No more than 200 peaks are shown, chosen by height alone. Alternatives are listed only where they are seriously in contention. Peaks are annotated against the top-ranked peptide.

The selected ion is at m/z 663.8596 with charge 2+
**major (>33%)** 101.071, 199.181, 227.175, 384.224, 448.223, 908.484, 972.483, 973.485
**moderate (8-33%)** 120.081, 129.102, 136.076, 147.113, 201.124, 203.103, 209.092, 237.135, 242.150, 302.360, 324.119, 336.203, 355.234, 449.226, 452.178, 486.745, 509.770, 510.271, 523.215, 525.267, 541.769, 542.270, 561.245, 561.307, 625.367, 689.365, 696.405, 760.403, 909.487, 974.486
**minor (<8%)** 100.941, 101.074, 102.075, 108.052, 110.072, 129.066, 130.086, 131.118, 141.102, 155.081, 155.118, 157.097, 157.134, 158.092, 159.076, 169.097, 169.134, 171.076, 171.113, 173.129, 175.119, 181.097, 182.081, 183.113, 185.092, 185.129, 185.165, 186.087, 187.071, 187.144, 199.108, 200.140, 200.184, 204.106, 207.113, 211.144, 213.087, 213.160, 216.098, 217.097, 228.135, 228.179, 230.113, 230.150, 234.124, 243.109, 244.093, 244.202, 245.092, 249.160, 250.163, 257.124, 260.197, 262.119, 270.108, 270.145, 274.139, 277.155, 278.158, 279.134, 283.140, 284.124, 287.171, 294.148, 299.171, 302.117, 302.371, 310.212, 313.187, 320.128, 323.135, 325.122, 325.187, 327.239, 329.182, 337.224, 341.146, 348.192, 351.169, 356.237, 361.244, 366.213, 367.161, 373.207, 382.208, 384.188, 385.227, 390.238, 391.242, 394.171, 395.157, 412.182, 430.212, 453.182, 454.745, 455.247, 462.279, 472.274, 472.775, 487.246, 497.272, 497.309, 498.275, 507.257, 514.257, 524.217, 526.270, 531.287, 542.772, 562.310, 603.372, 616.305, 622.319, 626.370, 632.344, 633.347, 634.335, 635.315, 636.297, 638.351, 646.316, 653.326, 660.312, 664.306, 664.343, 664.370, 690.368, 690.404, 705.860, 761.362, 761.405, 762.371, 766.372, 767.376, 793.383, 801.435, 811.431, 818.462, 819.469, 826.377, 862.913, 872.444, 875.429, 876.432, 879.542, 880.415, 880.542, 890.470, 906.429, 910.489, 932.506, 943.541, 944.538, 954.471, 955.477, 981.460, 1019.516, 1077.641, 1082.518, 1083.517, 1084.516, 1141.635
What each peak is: {"147.113": "y1", "294.148": "y2", "351.169": "y3", "448.223": "y4", "561.307": "y5", "632.344": "y6", "689.365": "y7", "760.403": "y8", "875.429": "y9", "972.483": "y10", "486.745": "y10 2+", "227.175": "b2", "355.234": "b3", "638.351": "b6", "129.102": "y1-H2O", "130.086": "y1-NH3", "230.150": "y2-CH4SO", "287.171": "y3-CH4SO", "384.224": "y4-CH4SO", "430.212": "y4-H2O", "497.309": "y5-CH4SO", "625.367": "y7-CH4SO", "696.405": "y8-CH4SO", "811.431": "y9-CH4SO", "908.484": "y10-CH4SO", "954.471": "y10-H2O", "454.745": "y10-CH4SO 2+", "1083.517": "y11-NH3", "541.769": "y11-H2O 2+", "337.224": "b3-H2O", "199.181": "a2", "327.239": "a3", "129.066": "internal AG", "155.081": "internal PG", "157.134": "internal AL-CO", "159.076": "internal DA-CO", "185.092": "internal PD-CO", "185.129": "internal AL", "187.071": "internal DA", "211.144": "internal LP", "213.087": "internal PD", "242.150": "internal LQ", "244.093": "internal DAG", "284.124": "internal PDA", "302.117": "internal PGM[Oxidation]", "313.187": "internal AGAL", "341.146": "internal QPD", "412.182": "internal QPDA", "525.267": "internal PDAGAL", "101.071": "imm Q", "102.075": "imm Q 13C", "200.184": "a2 13C", "228.179": "b2 13C", "356.237": "b3 13C", "385.227": "y4-CH4SO 13C", "449.226": "y4 13C", "455.247": "y10-CH4SO 2+ 13C", "487.246": "y10 2+ 13C", "526.270": "internal PDAGAL 13C", "542.270": "y11-H2O 2+ 13C", "542.772": "y11-H2O 2+ 13C2", "562.310": "y5 13C", "626.370": "y7-CH4SO 13C", "633.347": "y6 13C", "690.368": "y7 13C", "761.405": "y8 13C", "876.432": "y9 13C", "909.487": "y10-CH4SO 13C", "910.489": "y10-CH4SO 13C2", "955.477": "y10-H2O 13C", "973.485": "y10 13C", "974.486": "y10 13C2", "1084.516": "y11-NH3 13C"}
Interpretation: LLQPDAGALPGM[Oxidation]K 99%
PTMs: oxidation on M12; Molecular formula: C58H99N15O18S; Calculated mass: 1325.7013 Da; Error: +2.5 ppm; Explained intensity: 68%; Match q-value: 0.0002; Protein's organism: Legionella pneumophila; Precursor neutral mass: 1325.705 Da; Peptide ends: one end was not made by the enzyme; Order not fixed by the main ion series: none

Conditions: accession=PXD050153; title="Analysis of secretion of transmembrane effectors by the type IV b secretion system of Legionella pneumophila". Organism(s): Legionella pneumophila. Protease: trypsin. Spectra were recorded on Q Exactive using HCD fragmentation.